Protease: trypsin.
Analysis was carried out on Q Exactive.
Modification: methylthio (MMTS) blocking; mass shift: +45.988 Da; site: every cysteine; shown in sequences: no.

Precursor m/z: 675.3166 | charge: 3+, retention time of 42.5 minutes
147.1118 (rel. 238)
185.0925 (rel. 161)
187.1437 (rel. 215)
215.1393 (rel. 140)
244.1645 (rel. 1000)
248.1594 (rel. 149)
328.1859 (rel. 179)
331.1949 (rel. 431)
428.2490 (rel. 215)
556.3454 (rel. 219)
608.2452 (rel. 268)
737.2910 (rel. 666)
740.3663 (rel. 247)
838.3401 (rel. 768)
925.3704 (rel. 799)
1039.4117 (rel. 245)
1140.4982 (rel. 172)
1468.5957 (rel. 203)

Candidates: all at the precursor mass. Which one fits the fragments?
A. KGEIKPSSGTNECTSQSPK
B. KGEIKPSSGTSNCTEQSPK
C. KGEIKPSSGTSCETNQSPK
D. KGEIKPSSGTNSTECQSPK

Which one? D, KGEIKPSSGTNSTECQSPK. The b and y ions that match come to 8 for A, 8 for B, 7 for C and 11 for D.

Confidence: 99%
Fragment assignments:
244.1645	y2+
925.3704	y8+
838.3401	y7+
737.2910	y6+
331.1949	y3+
608.2452	y5+
1039.4117	y9+
147.1118	y1+
556.3454	b5+
428.2490	b4+
1468.5957	y14+
185.0925	int PS